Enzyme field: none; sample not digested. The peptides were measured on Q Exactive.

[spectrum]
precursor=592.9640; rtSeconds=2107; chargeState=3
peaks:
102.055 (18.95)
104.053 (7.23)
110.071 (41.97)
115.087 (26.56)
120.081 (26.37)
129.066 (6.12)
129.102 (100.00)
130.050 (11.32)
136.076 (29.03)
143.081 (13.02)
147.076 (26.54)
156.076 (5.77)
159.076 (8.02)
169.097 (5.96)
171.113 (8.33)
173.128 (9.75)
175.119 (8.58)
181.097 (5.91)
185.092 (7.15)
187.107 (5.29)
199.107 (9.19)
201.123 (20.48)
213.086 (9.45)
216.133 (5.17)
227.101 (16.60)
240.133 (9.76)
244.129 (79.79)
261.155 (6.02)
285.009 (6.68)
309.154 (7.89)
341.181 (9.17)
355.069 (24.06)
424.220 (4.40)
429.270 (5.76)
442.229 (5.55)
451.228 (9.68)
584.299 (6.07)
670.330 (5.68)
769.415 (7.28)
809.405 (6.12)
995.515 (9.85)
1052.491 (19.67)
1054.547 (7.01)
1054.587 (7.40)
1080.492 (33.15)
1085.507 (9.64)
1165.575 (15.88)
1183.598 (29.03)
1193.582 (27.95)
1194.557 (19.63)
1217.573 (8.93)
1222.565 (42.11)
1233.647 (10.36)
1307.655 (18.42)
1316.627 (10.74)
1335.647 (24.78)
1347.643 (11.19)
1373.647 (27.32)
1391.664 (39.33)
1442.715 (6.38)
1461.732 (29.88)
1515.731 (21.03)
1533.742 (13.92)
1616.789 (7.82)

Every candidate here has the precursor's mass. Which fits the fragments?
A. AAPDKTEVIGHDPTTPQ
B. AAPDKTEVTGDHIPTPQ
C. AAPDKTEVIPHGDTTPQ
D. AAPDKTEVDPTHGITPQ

AAPDKTEVTGDHIPTPQ (B).

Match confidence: secure, 99%
Peak labels: 147.076 [y1 +Q], 244.129 [y2 +P], 442.229 [y4 +PT], 1193.582 [y11], 143.081 [b2 +AA], 240.133 [b3 +P], 584.299 [b6 +DKT], 1085.507 [b11], 1222.565 [b12 +H], 1335.647 [b13 +I], 1533.742 [b15 +PT], 129.066 [y1-H2O], 130.050 [y1-NH3], 227.101 [y2-NH3], 424.220 [y4-H2O], 1616.789 [y15-H2O], 1515.731 [b15-H2O], 115.087 [a2], 1307.655 [a13], 341.181 [PDK internal], 102.055 [imm(E)], 110.071 [imm(H)]